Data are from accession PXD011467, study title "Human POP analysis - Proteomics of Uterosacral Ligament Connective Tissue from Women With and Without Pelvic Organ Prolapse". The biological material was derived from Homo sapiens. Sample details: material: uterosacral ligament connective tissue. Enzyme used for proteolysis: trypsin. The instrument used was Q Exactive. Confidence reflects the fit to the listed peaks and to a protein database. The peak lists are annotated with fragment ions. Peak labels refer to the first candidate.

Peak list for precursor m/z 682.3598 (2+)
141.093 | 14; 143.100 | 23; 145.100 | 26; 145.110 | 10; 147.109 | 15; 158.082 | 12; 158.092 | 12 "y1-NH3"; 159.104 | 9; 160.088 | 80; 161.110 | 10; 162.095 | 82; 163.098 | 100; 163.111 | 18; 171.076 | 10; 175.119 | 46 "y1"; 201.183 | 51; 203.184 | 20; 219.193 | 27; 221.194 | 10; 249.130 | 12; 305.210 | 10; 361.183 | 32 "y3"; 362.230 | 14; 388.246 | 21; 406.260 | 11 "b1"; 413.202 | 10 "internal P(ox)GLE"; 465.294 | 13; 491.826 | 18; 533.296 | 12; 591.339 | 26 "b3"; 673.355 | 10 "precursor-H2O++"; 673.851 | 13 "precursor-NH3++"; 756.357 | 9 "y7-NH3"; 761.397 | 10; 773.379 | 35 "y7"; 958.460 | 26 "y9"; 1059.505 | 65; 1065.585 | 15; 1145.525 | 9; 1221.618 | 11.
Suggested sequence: (itraq8)-TGQP(ox)GLEGER, moderate, 70% / something else, very weak, 30%